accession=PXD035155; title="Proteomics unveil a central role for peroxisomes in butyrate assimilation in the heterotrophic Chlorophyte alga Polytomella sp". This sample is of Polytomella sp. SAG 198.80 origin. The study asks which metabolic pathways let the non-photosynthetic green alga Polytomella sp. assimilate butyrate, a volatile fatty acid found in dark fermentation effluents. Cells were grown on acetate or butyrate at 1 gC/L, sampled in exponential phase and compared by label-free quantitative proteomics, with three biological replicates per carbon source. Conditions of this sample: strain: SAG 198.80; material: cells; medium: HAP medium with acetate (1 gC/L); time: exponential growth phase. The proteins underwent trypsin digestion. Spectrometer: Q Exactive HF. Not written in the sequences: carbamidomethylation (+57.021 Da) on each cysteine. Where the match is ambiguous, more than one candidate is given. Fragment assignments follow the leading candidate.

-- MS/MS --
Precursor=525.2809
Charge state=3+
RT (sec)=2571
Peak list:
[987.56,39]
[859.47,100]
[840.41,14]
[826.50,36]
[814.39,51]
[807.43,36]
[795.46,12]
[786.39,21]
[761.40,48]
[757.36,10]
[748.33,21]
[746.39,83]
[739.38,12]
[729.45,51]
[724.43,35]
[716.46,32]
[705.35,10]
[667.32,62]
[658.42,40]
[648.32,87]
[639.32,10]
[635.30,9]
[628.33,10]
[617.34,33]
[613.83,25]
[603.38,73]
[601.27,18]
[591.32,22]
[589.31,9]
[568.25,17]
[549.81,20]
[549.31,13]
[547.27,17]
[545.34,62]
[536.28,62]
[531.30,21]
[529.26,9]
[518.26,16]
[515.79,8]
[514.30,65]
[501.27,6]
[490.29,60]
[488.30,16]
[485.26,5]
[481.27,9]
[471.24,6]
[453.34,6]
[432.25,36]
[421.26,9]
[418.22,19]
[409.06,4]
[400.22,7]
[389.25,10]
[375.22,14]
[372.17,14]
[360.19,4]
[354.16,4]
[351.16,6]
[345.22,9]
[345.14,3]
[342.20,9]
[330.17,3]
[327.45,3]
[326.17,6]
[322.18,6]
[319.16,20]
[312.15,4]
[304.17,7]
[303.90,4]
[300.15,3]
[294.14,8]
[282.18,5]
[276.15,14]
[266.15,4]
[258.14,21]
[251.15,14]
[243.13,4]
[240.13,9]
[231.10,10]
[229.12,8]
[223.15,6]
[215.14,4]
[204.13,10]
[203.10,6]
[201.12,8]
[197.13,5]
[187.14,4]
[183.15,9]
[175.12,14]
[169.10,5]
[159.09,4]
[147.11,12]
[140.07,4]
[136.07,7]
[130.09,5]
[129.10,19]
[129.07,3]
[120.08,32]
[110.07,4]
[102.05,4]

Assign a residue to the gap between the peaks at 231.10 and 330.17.
A gap of 99.07 fits valine (V), residue mass 99.07.

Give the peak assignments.
147.11 is y1 | 276.15 is y2 | 375.22 is y3 | 488.30 is y4 | 617.34 is y5 | 746.39 is y6 | 859.47 is y7 | 987.56 is y8 | 231.10 is b2 | 330.17 is b3 | 129.10 is y1-H2O | 130.09 is y1-NH3 | 258.14 is y2-H2O | 549.31 is y9-H2O^2 | 549.81 is y9-NH3^2 | 613.83 is y10-H2O^2 | 312.15 is b3-H2O | 705.35 is b12-H2O^2 | 102.05 is a1 | 203.10 is a2 | 342.20 is internal-ELV | 354.16 is internal-LEE-H2O | 372.17 is internal-LEE | 471.24 is internal-EELV

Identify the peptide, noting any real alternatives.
{"ETVEQKLEELVEK": 0.99}

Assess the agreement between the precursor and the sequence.
The m/z calculates to 525.2822, so the error is -2.4 ppm.

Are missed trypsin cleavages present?
n = 1; after K6.

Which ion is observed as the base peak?
The ion y7 gives the peak at m/z 859.47; it corresponds to the last 7 residues (LEELVEK), charge 1+.

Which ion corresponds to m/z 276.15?
Ion: y2. m/z: 276.15. Corresponds to the last 2 residues (EK), charge 1+.